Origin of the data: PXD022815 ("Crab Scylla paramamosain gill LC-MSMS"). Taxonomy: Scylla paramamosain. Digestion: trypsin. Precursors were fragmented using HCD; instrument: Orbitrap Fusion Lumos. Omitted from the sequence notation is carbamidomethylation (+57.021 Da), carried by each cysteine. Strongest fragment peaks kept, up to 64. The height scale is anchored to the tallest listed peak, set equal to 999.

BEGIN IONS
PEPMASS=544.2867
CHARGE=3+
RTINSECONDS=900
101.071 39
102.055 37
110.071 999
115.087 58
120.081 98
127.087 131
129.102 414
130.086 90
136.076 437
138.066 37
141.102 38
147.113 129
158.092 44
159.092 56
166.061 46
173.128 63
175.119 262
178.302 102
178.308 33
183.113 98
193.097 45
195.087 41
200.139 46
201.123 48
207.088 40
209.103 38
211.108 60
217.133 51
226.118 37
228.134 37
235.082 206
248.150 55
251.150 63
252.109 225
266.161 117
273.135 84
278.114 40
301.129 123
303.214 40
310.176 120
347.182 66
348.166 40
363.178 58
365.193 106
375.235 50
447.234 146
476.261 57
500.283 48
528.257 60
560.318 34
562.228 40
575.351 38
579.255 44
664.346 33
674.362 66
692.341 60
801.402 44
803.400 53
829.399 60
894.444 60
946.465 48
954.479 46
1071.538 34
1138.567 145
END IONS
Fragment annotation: y1 +K = 147.113; y2 +Y = 310.176; y3 +H = 447.234; y4 +I = 560.318; y5 +N = 674.362; y7 +GY = 894.444; y9 +PF = 1138.567; b2 +LN = 228.134; b3 +H = 365.193; b9 = 1071.538; y1-H2O = 129.102; y1-NH3 = 130.086; b2-NH3 = 211.108; b3-H2O = 347.182; b3-NH3 = 348.166; b4-NH3 = 476.261; a2 = 200.139; IH internal = 251.150; NH internal = 252.109; HK internal = 266.161; HY-CO internal = 273.135; YN internal = 278.114; HY internal = 301.129; YNIH internal = 528.257; PFGYN internal = 579.255; PFGYNI internal = 692.341; immonium H = 110.071; immonium F = 120.081; immonium Y = 136.076
First choice: LNHKPFGYNIHYK
ID confidence: very strong, 99%
Chemical formula: C78H111N21O18 | Calculated monoisotopic mass: 1629.8416 Da | Share of listed intensity explained: 65% | Cleavages seen: 9 of 12 | Stretches of unproven order: L1-N2, P5-F6, G7-Y8